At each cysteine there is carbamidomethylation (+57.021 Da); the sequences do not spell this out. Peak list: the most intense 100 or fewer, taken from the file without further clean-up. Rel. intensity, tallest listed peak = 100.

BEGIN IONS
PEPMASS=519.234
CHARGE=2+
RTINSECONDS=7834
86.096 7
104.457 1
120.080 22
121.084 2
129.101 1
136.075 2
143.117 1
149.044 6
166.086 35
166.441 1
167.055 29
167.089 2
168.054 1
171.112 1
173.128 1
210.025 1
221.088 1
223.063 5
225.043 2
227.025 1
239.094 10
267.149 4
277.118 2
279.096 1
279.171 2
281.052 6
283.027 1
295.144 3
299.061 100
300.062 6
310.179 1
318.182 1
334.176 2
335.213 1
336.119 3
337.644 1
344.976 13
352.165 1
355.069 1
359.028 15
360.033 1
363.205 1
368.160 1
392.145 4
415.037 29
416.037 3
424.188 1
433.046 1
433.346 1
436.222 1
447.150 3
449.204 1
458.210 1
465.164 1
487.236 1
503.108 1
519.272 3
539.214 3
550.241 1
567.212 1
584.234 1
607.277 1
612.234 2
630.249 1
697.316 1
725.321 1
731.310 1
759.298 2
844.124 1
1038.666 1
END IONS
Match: FFEDYGLF, good
Bond coverage: 5 of 7 | Protein: Heat shock protein 75 kDa, mitochondrial (TRAP1, Q12931) | Protein's organism: Homo sapiens | Precursor neutral mass: 1036.453 Da | Residues the ladder does not order: Y5-G6
Assigned peaks: 166.09 is y1; 279.17 is y2; 295.14 is b2; 424.19 is b3; 539.21 is b4; 759.30 is b6; 318.18 is y3-18; 725.32 is y6-18; 267.15 is a2; 334.18 is int YGL; 336.12 is int DYG; 392.15 is int FED; 449.20 is int DYGL; 465.16 is int EDYG; 86.10 is L/I immonium; 120.08 is F immonium; 136.08 is Y immonium; 121.08 is F immonium iso1; 167.09 is y1 iso1

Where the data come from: The sample is from Homo sapiens. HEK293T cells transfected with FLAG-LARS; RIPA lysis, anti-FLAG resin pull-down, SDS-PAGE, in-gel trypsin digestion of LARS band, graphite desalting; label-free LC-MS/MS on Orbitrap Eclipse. Recorded for this sample: strain: HEK293T; material: cells; genotype: overexpression of FLAG-tagged LARS; extract: anti-FLAG affinity purification, in-gel digest of LARS band. Digestion was done with trypsin. Mass spectrometer used: Orbitrap Eclipse.